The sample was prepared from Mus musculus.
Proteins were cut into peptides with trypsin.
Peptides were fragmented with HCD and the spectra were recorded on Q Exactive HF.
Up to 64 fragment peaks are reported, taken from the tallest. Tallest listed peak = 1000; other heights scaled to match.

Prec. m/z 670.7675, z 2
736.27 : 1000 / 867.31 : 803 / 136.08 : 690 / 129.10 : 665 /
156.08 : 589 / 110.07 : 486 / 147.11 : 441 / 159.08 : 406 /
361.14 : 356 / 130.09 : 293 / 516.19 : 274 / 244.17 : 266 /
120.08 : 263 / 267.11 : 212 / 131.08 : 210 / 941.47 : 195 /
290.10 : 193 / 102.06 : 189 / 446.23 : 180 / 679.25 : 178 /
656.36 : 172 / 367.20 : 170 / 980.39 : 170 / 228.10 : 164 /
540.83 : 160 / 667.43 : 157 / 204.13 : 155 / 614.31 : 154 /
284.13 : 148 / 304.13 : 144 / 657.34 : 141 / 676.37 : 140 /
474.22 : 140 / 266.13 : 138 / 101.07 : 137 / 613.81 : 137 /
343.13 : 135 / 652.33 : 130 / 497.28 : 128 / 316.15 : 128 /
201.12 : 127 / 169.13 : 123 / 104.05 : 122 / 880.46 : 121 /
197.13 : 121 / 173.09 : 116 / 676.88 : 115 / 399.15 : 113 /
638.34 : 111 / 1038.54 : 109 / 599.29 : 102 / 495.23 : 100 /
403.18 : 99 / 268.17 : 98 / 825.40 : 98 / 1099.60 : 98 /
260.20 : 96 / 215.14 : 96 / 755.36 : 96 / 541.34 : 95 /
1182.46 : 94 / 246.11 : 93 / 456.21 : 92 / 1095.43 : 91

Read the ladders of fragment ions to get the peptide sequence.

For the precursor at m/z 670.7675 in charge state 2+, the neutral mass is 1339.520 Da.

The y ions, taken from the C-terminus, build up from water plus a proton (19.018):
y1 156.08: +137.06 = H
y2 284.13: +128.05 = Q
y4 516.19: +232.06 = a gap (could be C + E, in either order)
y5 679.25: +163.06 = Y
y6 736.27: +57.02 = G
y7 867.31: +131.04 = M
y8 980.39: +113.08 = L/I
y9 1095.43: +115.04 = D
y10 1182.46: +87.03 = S
Final y -> MH+: 158.07 = a gap (could be A + S, or G + T, in either order)

b ions: N-terminus first, starting mass one proton (1.007):
b2 159.08: +158.07 = a gap (could be A + S, or G + T, in either order)
b3 246.11: +87.03 = S
b4 361.14: +115.03 = D
b5 474.22: +113.08 = L/I

Partial sequence: <gap 158.07>SDLMGY<gap 232.06>QH. L = Leu or Ile.

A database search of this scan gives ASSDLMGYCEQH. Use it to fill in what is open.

158.07: AS, 158.069 by calculation
232.06: CE, 232.052 by calculation
Whole peptide: calculated 1339.517 Da, measured 1339.520.

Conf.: 0.99
Peak identities: immonium Q = 101.07 | immonium E = 102.06 | immonium M = 104.05 | immonium H = 110.07 | a2 = 131.08 | immonium Y = 136.08 | y1 = 156.08 | b2 = 159.08 | b3-H2O = 228.10 | b3 = 246.11 | y2-H2O = 266.13 | y2-NH3 = 267.11 | y2 = 284.13 | int. SSD = 290.10 | int. SDL = 316.15 | b4-H2O = 343.13 | b4 = 361.14 | int. SSDL = 403.18 | a5 = 446.23 | b5-H2O = 456.21 | b5 = 474.22 | y4 = 516.19 | y5 = 679.25 | y6 = 736.27 | y7 = 867.31 | y8 = 980.39 | y9 = 1095.43 | y10 = 1182.46